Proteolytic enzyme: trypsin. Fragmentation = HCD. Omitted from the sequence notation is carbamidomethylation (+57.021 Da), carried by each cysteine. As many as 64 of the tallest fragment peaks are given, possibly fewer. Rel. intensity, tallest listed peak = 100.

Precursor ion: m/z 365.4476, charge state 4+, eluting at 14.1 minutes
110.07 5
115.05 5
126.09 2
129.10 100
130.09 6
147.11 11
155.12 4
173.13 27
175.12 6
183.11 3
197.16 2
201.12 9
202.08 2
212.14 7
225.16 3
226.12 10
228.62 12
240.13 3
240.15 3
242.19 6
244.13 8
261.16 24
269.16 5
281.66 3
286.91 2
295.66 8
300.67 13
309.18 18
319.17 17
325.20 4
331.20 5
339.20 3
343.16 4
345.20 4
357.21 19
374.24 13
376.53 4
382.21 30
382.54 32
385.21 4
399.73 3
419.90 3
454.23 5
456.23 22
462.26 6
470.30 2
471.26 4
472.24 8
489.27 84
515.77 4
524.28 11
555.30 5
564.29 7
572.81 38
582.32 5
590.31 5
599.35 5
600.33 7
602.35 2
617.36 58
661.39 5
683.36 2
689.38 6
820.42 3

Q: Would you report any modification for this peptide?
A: No modifications to list.

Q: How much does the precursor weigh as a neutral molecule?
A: 1457.761 Da; that is (m/z − 1.00728) times 4.

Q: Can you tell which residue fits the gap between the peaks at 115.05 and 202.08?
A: Peak-to-peak difference 87.03; matches serine (S), residue mass 87.03.

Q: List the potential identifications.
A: GGSLPARHQVHGSR
Posterior probability: 99%

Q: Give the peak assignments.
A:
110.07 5 immonium H
115.05 5 b_2
126.09 2 unknown
129.10 100 unknown
130.09 6 unknown
147.11 11 unknown
155.12 4 unknown
173.13 27 unknown
175.12 6 y_1
183.11 3 unknown
197.16 2 unknown
201.12 9 unknown
202.08 2 b_3
212.14 7 unknown
225.16 3 unknown
226.12 10 unknown
228.62 12 y_4²⁺
240.13 3 unknown
240.15 3 unknown
242.19 6 unknown
244.13 8 unknown
261.16 24 unknown
269.16 5 unknown
281.66 3 unknown
286.91 2 unknown
295.66 8 unknown
300.67 13 unknown
309.18 18 unknown
319.17 17 y_3
325.20 4 internal PAR
331.20 5 unknown
339.20 3 unknown
343.16 4 unknown
345.20 4 unknown
357.21 19 unknown
374.24 13 unknown
376.53 4 unknown
382.21 30 y_10³⁺
382.54 32 y_10³⁺ iso1
385.21 4 unknown
399.73 3 unknown
419.90 3 y_11³⁺
454.23 5 unknown
456.23 22 y_4
462.26 6 internal PARH
470.30 2 unknown
471.26 4 unknown
472.24 8 unknown
489.27 84 unknown
515.77 4 y_9-NH3²⁺
524.28 11 y_9²⁺
555.30 5 y_5
564.29 7 y_10-NH3²⁺
572.81 38 y_10²⁺
582.32 5 unknown
590.31 5 b_12-H2O²⁺
599.35 5 unknown
600.33 7 unknown
602.35 2 unknown
617.36 58 unknown
661.39 5 unknown
683.36 2 y_6
689.38 6 internal PARHQV
820.42 3 y_7

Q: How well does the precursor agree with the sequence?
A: Referenced to the computed m/z of 365.4473, the error is +0.9 ppm.